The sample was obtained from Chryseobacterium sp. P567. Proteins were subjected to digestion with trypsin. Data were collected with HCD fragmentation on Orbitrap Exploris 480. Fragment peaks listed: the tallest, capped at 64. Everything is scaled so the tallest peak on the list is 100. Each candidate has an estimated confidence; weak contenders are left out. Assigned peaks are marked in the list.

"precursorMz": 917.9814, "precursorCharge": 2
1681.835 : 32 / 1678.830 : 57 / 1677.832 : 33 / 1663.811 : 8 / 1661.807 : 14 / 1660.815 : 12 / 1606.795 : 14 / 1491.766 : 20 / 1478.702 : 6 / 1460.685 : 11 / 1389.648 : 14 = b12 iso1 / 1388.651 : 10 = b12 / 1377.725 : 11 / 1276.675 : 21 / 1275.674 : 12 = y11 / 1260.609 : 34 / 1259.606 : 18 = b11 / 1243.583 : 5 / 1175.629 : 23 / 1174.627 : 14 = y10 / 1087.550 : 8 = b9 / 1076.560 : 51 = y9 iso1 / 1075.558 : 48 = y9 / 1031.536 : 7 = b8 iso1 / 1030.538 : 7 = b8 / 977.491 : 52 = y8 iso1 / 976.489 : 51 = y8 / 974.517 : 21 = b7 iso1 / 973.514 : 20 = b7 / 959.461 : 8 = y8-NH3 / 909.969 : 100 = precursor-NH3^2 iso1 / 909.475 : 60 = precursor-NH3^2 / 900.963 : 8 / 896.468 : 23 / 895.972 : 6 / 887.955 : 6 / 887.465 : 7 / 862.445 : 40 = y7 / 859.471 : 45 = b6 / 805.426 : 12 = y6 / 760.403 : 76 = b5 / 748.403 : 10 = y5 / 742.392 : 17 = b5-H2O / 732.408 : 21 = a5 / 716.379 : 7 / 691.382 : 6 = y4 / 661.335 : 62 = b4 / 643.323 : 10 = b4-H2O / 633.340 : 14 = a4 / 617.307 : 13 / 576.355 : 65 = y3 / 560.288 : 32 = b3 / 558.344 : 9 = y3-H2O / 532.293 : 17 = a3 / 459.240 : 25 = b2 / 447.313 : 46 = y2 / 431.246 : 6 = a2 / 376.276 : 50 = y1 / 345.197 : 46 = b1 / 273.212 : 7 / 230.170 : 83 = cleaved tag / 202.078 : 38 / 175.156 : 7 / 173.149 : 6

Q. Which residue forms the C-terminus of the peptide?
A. K (lysine).

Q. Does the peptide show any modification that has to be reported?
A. Yes, record a TMT 6/10/11-plex tag on the N-terminus and a TMT 6/10/11-plex tag on K14.

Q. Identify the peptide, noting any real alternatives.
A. [+229.1629]-DNTTVVNGGGDEAK[+229.1629] - 99%